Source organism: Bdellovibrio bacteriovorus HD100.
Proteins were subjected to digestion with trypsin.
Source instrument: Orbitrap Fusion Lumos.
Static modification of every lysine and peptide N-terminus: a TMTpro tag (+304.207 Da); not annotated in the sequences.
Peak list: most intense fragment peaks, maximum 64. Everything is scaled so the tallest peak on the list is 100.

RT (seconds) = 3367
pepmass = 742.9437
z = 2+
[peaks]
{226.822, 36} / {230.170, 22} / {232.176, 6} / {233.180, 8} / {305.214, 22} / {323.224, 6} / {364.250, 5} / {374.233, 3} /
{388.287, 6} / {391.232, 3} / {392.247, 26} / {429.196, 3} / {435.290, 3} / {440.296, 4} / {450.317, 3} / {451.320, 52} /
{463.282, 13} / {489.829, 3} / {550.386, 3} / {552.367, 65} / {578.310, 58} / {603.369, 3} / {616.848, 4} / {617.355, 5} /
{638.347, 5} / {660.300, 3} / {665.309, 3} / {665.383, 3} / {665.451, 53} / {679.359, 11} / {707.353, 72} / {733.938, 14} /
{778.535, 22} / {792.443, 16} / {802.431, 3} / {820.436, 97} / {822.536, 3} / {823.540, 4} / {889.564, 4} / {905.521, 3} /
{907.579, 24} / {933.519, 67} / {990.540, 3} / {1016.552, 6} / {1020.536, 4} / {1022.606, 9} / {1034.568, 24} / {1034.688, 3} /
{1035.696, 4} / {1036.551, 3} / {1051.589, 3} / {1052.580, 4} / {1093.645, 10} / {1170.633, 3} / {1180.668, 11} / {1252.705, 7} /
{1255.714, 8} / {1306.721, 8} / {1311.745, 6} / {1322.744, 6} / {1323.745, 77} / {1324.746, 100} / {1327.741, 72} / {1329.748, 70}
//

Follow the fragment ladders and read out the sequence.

The neutral mass calculated from the precursor m/z 742.9437 and charge 2+ is 1483.873 Da.

The y ladder begins at 19.018 (water plus a proton) and is read from the C-terminus:
y1 451.320: +432.302 = K(+304.21)
y2 552.367: +101.047 = T
y3 665.451: +113.084 = L/I
y4 778.535: +113.084 = L/I
y5 907.579: +129.044 = E
y6 1022.606: +115.027 = D
y7 1093.645: +71.039 = A
How far from the last y ion to MH+? 391.24 = S with the terminal +304.21

Take a proton (1.007) as the start and read the b series from the N-terminus:
b1 392.247: +391.240 = S with the terminal +304.21
b2 463.282: +71.035 = A
b3 578.310: +115.028 = D
b4 707.353: +129.043 = E
b5 820.436: +113.083 = L/I
b6 933.519: +113.083 = L/I
b7 1034.568: +101.049 = T
The whole peptide (MH+ - H2O) lies 432.30 above the last b ion, matching K(+304.21)

This spectrum was matched to SADEIITK, which has a computed mass of 1483.874 Da. Note that the steps do not separate L from I.

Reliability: 99%
Assigned peaks: y1 +K = 451.320, y2 +T = 552.367, y3 +I = 665.451, y4 +I = 778.535, y5 +E = 907.579, y6 +D = 1022.606, y7 +A = 1093.645, b1 +S = 392.247, b2 +A = 463.282, b3 +D = 578.310, b4 +E = 707.353, b5 +I = 820.436, b6 +I = 933.519, b7 +T = 1034.568, y5-H2O = 889.564, b5-H2O = 802.431, b7-H2O = 1016.552, a1 = 364.250, a2 = 435.290, a4 = 679.359, a5 = 792.443, a6 = 905.521, p-H2O^2 = 733.938, ADEI internal = 429.196, tag ion = 305.214